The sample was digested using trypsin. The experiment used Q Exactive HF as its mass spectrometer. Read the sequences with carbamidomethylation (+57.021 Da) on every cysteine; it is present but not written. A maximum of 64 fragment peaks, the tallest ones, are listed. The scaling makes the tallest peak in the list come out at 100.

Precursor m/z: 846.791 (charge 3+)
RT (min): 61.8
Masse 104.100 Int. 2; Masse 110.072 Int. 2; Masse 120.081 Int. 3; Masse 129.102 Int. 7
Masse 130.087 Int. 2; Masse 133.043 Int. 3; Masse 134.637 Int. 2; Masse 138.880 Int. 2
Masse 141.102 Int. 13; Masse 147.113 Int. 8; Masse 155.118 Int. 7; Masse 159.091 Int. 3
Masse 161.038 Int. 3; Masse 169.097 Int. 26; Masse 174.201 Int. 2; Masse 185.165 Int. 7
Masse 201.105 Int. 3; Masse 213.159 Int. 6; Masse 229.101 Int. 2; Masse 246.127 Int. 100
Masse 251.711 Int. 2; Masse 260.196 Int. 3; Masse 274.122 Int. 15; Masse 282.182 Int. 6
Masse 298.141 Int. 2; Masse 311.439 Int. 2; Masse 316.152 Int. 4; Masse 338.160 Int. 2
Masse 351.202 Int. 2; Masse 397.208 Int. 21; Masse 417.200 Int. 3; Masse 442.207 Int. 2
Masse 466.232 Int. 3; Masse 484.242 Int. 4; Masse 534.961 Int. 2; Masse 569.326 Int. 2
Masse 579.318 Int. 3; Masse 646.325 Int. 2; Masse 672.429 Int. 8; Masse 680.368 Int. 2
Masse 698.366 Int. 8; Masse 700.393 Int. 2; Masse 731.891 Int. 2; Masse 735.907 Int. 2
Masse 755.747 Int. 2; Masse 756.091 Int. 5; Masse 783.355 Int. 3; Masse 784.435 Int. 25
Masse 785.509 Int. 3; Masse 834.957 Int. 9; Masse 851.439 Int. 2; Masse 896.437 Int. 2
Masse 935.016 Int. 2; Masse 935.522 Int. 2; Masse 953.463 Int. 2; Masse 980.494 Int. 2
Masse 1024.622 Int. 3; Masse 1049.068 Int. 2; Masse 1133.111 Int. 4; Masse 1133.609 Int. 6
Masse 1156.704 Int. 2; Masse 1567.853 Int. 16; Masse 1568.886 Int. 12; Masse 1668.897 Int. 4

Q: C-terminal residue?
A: Lysine, K.

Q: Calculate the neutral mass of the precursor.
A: Neutral mass = 3 × (m/z − 1.00728) = 2537.351 Da.

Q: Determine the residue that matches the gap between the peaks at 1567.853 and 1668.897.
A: Between the peaks lies a gap of 101.044, matching threonine (T), for which the residue mass is 101.048.

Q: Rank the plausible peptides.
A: CIPALDSLTPANEDQKIGIEIIK (very strong, 99%)

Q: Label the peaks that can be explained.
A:
- 147.113: y1
- 260.196: y2
- 672.429: y6
- 785.509: y7
- 1156.704: y10
- 700.393: y12 2+
- 735.907: y13 2+
- 1567.853: y14
- 784.435: y14 2+
- 1668.897: y15
- 834.957: y15 2+
- 935.016: y17 2+
- 1049.068: y19 2+
- 1133.111: y21 2+
- 755.747: y21 3+
- 274.122: b2
- 442.207: b4
- 129.102: y1-H2O
- 130.087: y1-NH3
- 1024.622: y9-NH3
- 953.463: b9-H2O
- 133.043: a1
- 246.127: a2
- 141.102: int. PA-CO
- 169.097: int. PA
- 282.182: int. IPA
- 298.141: int. LDS-H2O
- 316.152: int. LDS
- 397.208: int. PALD
- 484.242: int. PALDS
- 935.522: y17 2+ isotope
- 1133.609: y21 2+ isotope